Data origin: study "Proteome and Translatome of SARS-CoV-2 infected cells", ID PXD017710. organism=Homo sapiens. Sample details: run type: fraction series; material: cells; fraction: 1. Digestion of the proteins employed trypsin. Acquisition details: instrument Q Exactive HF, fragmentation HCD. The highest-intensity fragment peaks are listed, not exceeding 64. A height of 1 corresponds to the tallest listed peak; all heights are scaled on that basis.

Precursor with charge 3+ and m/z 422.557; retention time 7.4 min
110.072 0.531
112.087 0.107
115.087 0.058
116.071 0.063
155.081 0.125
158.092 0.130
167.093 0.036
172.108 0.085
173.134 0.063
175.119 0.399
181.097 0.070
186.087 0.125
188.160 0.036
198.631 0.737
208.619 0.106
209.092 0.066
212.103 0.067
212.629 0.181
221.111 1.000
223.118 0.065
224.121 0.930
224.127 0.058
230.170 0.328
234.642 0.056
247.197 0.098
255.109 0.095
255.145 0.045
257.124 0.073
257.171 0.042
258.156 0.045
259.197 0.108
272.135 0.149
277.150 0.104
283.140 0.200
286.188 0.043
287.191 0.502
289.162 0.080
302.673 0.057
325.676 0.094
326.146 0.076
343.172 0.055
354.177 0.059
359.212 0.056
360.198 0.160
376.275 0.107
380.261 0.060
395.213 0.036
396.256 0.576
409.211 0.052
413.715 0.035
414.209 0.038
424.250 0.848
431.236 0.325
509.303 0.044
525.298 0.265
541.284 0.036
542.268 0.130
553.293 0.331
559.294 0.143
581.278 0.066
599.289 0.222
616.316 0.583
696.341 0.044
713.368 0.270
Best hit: (tmt)-GHEPGQAANR
How sure: 0.99
Monoisotopic mass: 1264.6475 Da | Intensity explained: 62% | Bond coverage: 9 of 9 | Protein: Exportin-4 (XPO4, Q9C0E2) | Measured neutral mass: 1264.649 Da | Residues whose order the peaks leave open: none
Marked peaks: b2 = 424.250, y6 = 616.316, a2 = 396.256, immonium H = 110.072, b1 = 287.191, y1 = 175.119, b3 = 553.293, whole tag = 230.170, y4 = 431.236, y7 = 713.368, a3 = 525.298, y6-NH3 = 599.289, internal PGQ = 283.140, b2++ = 212.629, y3 = 360.198, y2-NH3 = 272.135, y5 = 559.294, y5-NH3 = 542.268, y1-NH3 = 158.092, internal PG = 155.081, internal GQ = 186.087, a1 = 259.197, immonium R-NH3 = 112.087, b3++ = 277.150, b4++ = 325.676, y2 = 289.162, internal GQA = 257.124, internal PGQA = 354.177, y3-NH3 = 343.172, b6-H2O++ = 409.211, y7-NH3 = 696.341, y4-NH3 = 414.209